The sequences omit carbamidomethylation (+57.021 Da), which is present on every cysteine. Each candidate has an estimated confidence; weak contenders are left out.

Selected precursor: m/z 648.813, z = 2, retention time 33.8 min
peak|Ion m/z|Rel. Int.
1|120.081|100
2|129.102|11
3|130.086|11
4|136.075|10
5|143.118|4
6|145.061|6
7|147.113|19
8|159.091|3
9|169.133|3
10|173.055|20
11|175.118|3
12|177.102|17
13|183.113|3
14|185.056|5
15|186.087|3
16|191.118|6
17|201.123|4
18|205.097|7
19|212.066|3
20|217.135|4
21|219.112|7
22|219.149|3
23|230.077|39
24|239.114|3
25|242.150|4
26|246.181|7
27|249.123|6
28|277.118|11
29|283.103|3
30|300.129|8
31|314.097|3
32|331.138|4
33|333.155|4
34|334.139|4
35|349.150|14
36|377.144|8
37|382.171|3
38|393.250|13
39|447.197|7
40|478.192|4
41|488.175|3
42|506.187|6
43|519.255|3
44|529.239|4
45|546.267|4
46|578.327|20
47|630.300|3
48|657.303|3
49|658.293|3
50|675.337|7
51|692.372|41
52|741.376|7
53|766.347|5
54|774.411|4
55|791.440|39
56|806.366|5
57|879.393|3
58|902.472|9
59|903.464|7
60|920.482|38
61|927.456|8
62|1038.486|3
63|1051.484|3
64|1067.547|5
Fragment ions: y1 at 147.113, y2 at 246.181, y3 at 393.250, y5 at 578.327, y6 at 692.372, y7 at 791.440, y8 at 920.482, y9 at 1067.547, b2 at 173.055, b3 at 230.077, b4 at 377.144, b5 at 506.187, y1-H2O at 129.102, y1-NH3 at 130.086, y7-NH3 at 774.411, y8-H2O at 902.472, y8-NH3 at 903.464, b3-H2O at 212.066, b5-H2O at 488.175, a2 at 145.061, a4 at 349.150, a5 at 478.192, int. GF-CO at 177.102, int. GQ at 186.087, int. GF at 205.097, int. FE-CO at 249.123, int. FE at 277.118, int. NGQ at 300.129, int. GQF at 333.155, int. GFE at 334.139, int. NGQF at 447.197, imm. F at 120.081
Candidates, best first:
#1 DGGFEVNGQFVK (99%)
PTMs: none; Share of listed intensity explained: 79%; Bonds covered: 9 of 11; Order not shown by the fragments: D1-G2, G8-Q9

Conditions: Digestion was done with trypsin. Measured on Q Exactive HF (HCD).